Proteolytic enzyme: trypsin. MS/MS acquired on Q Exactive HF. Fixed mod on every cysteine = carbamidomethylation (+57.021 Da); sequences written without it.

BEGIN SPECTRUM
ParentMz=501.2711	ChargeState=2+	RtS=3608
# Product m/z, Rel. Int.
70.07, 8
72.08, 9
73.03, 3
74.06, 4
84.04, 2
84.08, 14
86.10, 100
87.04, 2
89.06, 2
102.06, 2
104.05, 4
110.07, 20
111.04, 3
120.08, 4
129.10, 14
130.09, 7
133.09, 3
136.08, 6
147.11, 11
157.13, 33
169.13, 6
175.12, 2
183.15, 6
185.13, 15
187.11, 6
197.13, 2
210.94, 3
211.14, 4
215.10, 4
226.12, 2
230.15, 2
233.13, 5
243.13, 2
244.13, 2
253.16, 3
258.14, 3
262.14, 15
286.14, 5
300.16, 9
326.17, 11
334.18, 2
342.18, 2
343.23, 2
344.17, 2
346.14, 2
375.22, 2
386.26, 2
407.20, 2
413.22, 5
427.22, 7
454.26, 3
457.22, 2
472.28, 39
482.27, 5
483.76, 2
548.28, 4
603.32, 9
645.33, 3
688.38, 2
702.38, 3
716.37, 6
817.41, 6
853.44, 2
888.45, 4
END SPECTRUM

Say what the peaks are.
147.11 = y1 +K | 262.14 = y2 +D | 375.22 = y3 +I | 472.28 = y4 +P | 603.32 = y5 +M | 702.38 = y6 +V | 817.41 = y7 +D | 888.45 = y8 +A | 185.13 = b2 +LA | 300.16 = b3 +D | 129.10 = y1-H2O | 130.09 = y1-NH3 | 244.13 = y2-H2O | 454.26 = y4-H2O | 157.13 = a2 | 183.15 = int(PI-CO) | 187.11 = int(DV-CO) | 211.14 = int(PI) | 215.10 = int(DV) | 286.14 = int(ADV) | 326.17 = int(PID) | 342.18 = int(MPI) | 346.14 = int(DVM) | 457.22 = int(MPID) | 70.07 = imm P | 72.08 = imm V | 84.08 = imm K-NH3 | 86.10 = imm L/I | 104.05 = imm M

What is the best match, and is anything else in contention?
{"LADVMPIDK": "99%"}

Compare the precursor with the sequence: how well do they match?
The error is +1.3 ppm, given a calculated m/z of 501.2704.

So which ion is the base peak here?
m/z: 86.10 | Ion: imm L/I | Description: the immonium ion of leucine or isoleucine

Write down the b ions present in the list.
b2 and b3.